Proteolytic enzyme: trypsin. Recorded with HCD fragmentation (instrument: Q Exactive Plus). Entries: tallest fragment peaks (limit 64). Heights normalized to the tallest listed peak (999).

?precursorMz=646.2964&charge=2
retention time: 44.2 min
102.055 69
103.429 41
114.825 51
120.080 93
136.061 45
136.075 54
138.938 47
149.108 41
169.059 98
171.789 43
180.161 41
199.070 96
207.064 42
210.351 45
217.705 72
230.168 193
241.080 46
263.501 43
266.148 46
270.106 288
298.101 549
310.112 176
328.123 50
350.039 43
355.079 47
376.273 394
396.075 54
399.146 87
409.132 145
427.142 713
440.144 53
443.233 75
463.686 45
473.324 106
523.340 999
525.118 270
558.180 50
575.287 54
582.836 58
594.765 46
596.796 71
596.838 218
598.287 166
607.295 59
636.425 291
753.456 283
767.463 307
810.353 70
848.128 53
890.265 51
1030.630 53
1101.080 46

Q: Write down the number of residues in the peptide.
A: 8 amino acid residues.

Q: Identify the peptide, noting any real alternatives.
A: (+42.01)-GS(+79.97)EEMIFK(+229.16) [confident]

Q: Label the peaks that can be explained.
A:
- 523.340: y2
- 427.142: b4-H3PO4
- 298.101: b3-H3PO4
- 376.273: y1
- 767.463: y4
- 636.425: y3
- 525.118: b4
- 230.168: cleaved tag
- 169.059: b2-H3PO4
- 120.080: imm. F
- 102.055: imm. E
- 396.075: b3
- 558.180: b5-H3PO4